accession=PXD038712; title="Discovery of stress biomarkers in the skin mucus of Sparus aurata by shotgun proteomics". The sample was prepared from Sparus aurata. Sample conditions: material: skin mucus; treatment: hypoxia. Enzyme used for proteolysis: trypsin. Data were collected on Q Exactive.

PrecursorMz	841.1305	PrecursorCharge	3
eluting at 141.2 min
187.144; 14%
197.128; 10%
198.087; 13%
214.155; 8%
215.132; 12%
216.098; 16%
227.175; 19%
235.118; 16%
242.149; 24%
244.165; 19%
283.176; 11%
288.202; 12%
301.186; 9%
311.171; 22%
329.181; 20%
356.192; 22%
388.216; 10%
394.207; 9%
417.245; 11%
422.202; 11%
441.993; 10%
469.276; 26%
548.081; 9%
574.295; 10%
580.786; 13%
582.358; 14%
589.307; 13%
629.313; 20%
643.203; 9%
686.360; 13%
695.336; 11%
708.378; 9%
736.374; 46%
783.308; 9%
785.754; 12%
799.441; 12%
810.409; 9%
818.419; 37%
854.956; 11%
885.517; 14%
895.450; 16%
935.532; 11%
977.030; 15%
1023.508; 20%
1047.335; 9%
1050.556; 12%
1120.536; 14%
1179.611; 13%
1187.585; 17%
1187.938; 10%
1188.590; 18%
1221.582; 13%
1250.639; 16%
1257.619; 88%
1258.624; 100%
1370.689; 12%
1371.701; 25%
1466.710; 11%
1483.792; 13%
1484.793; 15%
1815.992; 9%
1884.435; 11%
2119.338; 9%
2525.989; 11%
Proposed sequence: AGSLQILNQLLLPHQTVYDEIR
How sure: high
Bond coverage: 10 of 21 | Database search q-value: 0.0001 | Measured neutral mass: 2520.370 Da | Stretches of unproven order: A1-S3, Q5-L10, T16-V17, Y18-D19, I21-R22
Assigned peaks:
187.144; 14% n/a
197.128; 10% n/a
198.087; 13% b3-H2O+
214.155; 8% n/a
215.132; 12% n/a
216.098; 16% b3+
227.175; 19% n/a
235.118; 16% n/a
242.149; 24% n/a
244.165; 19% n/a
283.176; 11% n/a
288.202; 12% y2+
301.186; 9% a4+
311.171; 22% b4-H2O+
329.181; 20% b4+
356.192; 22% internal-LNQ
388.216; 10% n/a
394.207; 9% n/a
417.245; 11% y3+
422.202; 11% n/a
441.993; 10% n/a
469.276; 26% internal-QILN
548.081; 9% n/a
574.295; 10% n/a
580.786; 13% y9++
582.358; 14% n/a
589.307; 13% n/a
629.313; 20% y10++
643.203; 9% n/a
686.360; 13% n/a
695.336; 11% y5+
708.378; 9% n/a
736.374; 46% n/a
783.308; 9% n/a
785.754; 12% n/a
799.441; 12% n/a
810.409; 9% n/a
818.419; 37% n/a
854.956; 11% n/a
885.517; 14% n/a
895.450; 16% y7+
935.532; 11% n/a
977.030; 15% n/a
1023.508; 20% y8+
1047.335; 9% n/a
1050.556; 12% n/a
1120.536; 14% n/a
1179.611; 13% n/a
1187.585; 17% n/a
1187.938; 10% n/a
1188.590; 18% n/a
1221.582; 13% n/a
1250.639; 16% n/a
1257.619; 88% y10+
1258.624; 100% y10+ iso1
1370.689; 12% n/a
1371.701; 25% n/a
1466.710; 11% n/a
1483.792; 13% y12+
1484.793; 15% y12+ iso1
1815.992; 9% n/a
1884.435; 11% n/a
2119.338; 9% n/a
2525.989; 11% n/a